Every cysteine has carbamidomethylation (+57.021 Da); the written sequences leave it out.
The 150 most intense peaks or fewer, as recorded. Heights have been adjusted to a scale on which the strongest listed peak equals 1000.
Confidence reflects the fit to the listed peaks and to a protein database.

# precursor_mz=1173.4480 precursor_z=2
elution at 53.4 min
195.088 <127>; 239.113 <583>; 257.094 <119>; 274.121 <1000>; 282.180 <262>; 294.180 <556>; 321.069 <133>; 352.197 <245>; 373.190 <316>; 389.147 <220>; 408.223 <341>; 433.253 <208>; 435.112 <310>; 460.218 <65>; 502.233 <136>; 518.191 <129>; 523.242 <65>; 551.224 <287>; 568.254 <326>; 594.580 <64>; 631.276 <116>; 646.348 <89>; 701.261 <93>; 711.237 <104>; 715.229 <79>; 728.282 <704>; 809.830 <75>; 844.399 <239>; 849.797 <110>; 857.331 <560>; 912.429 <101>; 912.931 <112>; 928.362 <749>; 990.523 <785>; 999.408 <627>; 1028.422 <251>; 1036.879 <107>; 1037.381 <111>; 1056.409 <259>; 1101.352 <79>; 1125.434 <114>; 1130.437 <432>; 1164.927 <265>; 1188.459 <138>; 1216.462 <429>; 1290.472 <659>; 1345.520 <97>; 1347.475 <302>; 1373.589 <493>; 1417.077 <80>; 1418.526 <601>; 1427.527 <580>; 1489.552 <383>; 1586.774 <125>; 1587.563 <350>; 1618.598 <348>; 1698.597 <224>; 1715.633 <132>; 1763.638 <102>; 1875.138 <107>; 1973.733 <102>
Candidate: LCVEEQCHCMAAECCNFK
Probability: 99%
Molecular formula: C92H144N28O32S6
Precursor error: -0.5 ppm
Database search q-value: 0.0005
From protein: Complement C5 isoform X1 (c5, A0A1S3PRG9)
Fragment annotation:
274.121	b2
294.180	y2
321.069	internal-CC
373.190	b3
389.147	internal-CVE
408.223	y3
435.112	internal-CCN
502.233	b4
518.191	internal-CVEE
551.224	y4-NH3
568.254	y4
631.276	b5
701.261	b11-NH3++
728.282	y5
849.797	y13-NH3++
857.331	y6
928.362	y7
999.408	y8
1028.422	a8
1036.879	y16++
1037.381	y16++ 13C
1056.409	b8
1130.437	y9
1164.927	precursor-NH3++
1188.459	a9
1216.462	b9
1290.472	y10
1347.475	b10
1418.526	b11
1427.527	y11
1489.552	b12
1587.563	y12
1618.598	b13
1698.597	y13-NH3
1715.633	y13
1973.733	y15

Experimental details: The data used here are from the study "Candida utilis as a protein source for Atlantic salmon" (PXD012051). The sample originates from Salmo salar. The sample: material: blood plasma. Peptides were produced with trypsin as the protease. The mass spectrometer used for acquisition was Q Exactive.